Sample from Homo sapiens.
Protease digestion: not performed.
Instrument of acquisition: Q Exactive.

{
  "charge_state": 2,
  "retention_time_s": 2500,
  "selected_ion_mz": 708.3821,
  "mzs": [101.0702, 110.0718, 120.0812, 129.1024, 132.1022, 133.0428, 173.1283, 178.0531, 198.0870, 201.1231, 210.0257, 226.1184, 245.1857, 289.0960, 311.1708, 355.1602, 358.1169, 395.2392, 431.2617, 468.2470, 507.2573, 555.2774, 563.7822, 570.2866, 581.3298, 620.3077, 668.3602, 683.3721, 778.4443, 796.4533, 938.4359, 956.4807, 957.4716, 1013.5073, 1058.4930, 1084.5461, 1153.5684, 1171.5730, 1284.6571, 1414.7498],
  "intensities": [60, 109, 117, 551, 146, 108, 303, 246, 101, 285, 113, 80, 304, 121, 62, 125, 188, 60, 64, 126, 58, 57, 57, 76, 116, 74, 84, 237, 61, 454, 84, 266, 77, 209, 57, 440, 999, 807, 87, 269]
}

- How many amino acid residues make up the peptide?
  Residues: 13.

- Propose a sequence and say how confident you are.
  KSPQELLC[Carbamidomethyl]GASLI
Confidence in the match: 99%

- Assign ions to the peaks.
  * 132.1022 = y(1) +I
* 245.1857 = y(2) +L
* 620.3077 = y(6)
* 570.2866 = b(5)
* 683.3721 = b(6) +L
* 796.4533 = b(7) +L
* 956.4807 = b(8) +C[Carbamidomethyl]
* 1013.5073 = b(9) +G
* 507.2573 = b(9)^2+
* 1084.5461 = b(10) +A
* 1171.5730 = b(11) +S
* 1284.6571 = b(12) +L
* 778.4443 = b(7)-H2O
* 1153.5684 = b(11)-H2O
* 173.1283 = internal SL-CO
* 201.1231 = internal SL
* 226.1184 = internal PQ
* 289.0960 = internal C[Carbamidomethyl]GA
* 355.1602 = internal PQE
* 468.2470 = internal PQEL
* 581.3298 = internal PQELL
* 101.0702 = imm(Q)
* 133.0428 = imm(C(cam))

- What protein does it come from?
  Prothrombin (F2, P00734), residues 384 to 396 (other genes whose proteins hold it: 1).

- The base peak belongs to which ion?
  The peak at m/z 1153.5684 comes from b(11)-H2O, that is, the first 11 residues (KSPQELLCGAS), charge 1+ after loss of water.